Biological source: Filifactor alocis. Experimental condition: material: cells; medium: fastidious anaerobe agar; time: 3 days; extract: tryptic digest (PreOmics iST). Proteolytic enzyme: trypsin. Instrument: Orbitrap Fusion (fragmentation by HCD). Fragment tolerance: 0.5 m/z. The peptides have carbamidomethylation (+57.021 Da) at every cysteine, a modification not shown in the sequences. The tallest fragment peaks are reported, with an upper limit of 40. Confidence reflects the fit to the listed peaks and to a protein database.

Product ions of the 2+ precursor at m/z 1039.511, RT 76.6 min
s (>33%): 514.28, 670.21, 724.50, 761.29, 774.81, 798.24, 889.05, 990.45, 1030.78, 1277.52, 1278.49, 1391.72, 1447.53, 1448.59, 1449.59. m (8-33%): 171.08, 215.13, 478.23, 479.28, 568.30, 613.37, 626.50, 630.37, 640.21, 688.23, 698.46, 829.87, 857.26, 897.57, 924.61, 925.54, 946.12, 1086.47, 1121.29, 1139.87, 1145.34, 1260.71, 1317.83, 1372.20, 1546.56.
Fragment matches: b2-H2O (171.08) | y4 (478.23) | b5-H2O (514.28) | b6-H2O or b12^2+ (613.37) | b7-H2O (670.21) | b7 (688.23) | y13^2+ (724.50) | y16^2+ (889.05) | y8 (990.45) | parent-H2O^2+ (1030.78) | y11 (1277.52) | y11 iso1 (1278.49) | y13 (1447.53) | y13 iso1 (1448.59) | y14 (1546.56)
Candidates, best first:
1. STLTEVGIGTEHFDIMAEK (confident, 99%)
PTMs: none
Elemental formula: C90H144N22O32S
Monoisotopic mass: 2077.0038 Da
Intensity explained: 52%
Cleavages seen: 7 of 18
Species: Filifactor alocis
Neutral mass: 2077.007 Da
Order not fixed by the main ion series: S1-L3, T4-E5, G9-E11, H12-I15, M16-K19